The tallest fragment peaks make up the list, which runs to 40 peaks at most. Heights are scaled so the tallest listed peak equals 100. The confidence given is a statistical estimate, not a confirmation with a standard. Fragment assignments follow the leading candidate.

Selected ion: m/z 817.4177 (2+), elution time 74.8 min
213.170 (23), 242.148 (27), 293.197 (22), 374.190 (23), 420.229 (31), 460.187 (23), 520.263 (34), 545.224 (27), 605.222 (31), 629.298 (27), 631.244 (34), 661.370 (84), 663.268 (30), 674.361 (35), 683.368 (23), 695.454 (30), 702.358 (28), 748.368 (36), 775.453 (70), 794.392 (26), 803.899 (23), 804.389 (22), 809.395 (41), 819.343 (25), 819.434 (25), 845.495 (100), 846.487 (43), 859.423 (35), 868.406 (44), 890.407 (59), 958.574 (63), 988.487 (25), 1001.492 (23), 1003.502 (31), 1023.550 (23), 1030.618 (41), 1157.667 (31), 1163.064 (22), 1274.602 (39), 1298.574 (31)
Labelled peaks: 420.229 [y3 +IC(cam)K] | 661.370 [y5 +LQ] | 845.495 [y7 +AI] | 958.574 [y8 +L] | 1157.667 [y10 +QA] | 605.222 [b5]
First choice: MSEEQALAILQIC(cam)K
Assignment confidence: 90%
Monoisotopic mass: 1632.8215 Da
Intensity explained: 24%
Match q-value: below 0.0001
Residues the ladder does not order: M1-E4, A8-I9, L10-Q11, I12-K14

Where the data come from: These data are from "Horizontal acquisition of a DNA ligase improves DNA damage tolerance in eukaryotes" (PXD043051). Sample organism: Adineta vaga. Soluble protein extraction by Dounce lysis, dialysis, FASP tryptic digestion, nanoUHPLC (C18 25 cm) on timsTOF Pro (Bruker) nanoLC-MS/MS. Conditions of this sample: material: whole animal soluble protein extract. Digested with trypsin. Instrument of acquisition: timsTOF Pro.